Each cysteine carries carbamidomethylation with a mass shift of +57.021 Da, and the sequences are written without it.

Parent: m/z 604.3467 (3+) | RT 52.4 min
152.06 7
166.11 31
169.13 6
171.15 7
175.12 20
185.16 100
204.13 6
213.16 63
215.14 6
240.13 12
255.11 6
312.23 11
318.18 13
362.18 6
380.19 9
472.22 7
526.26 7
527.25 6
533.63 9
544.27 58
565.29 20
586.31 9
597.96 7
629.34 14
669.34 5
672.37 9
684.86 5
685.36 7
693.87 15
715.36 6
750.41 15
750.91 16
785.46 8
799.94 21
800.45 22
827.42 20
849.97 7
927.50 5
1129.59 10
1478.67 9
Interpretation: IVVIEKDTQLKPENGK, probability 0.99
Modifications: none
Share of listed intensity explained: 68%
Bond coverage: 9 of 15
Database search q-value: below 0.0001
Source protein: Branched-chain amino acid ABC transporter, periplasmic branched-chain amino acid-binding protein (SPO3705, Q5LM59)
Neutral mass: 1810.018 Da
Matched peaks: 185.16 (a2), 204.13 (y2), 213.16 (b2), 312.23 (b3), 318.18 (y3), 526.26 (y5-H2O), 533.63 (y14+++), 544.27 (y5), 565.29 (y10++), 629.34 (y11++), 672.37 (y6), 684.86 (y12-H2O++), 685.36 (y12-NH3++), 693.87 (y12++), 750.41 (y13++), 750.91 (y13++ iso1), 799.94 (y14++), 800.45 (y14++ iso1), 1129.59 (y10)

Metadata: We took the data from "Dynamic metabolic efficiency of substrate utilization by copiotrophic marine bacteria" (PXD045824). The study covers Alteromonas macleodii and Ruegeria pomeroyi DSS-3. The sample: strain: DSS-3; material: cells; medium: glucose + acetate. Enzymatic digestion was performed using trypsin. The mass spectrometer was Orbitrap Fusion.